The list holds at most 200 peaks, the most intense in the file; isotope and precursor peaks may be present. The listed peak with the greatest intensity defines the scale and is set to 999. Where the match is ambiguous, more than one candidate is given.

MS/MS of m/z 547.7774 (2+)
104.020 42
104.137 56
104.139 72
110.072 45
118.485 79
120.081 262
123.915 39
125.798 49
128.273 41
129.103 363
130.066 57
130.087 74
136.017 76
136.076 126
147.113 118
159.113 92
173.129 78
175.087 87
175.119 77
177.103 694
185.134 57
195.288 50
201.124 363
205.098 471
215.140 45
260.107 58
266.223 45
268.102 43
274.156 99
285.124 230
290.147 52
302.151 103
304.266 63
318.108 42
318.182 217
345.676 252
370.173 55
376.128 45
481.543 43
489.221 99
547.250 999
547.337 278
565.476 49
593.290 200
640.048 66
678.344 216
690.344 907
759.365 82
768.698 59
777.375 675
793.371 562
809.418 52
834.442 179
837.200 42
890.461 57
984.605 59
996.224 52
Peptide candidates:
#1 GFLSPGSQSSK: 0.99
PTMs: none
Elemental formula: C47H75N13O17
Precursor mass error: -0.1 ppm
Intensity explained: 51%
Cleavages seen: 5 of 10
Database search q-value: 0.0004
Order not fixed by the main ion series: G1-F2, G6-S10
Peaks accounted for:
y7	690.34
a2	177.10
y8	777.38
b2	205.10
y1-H2O	129.10
int. LS	201.12
imm F	120.08
y7^2	345.68
b3	318.18
y6	593.29
y1	147.11
y8-H2O	759.37
int. LS-CO	173.13
y1-NH3	130.09
y9	890.46
int. PGSQ	370.17

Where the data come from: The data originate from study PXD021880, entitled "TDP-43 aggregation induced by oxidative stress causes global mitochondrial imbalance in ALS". Organism(s): Mus musculus. Digest: trypsin. Instrument for these spectra: Q Exactive HF. The software merged each recognised isotope cluster into one peak at charge 1.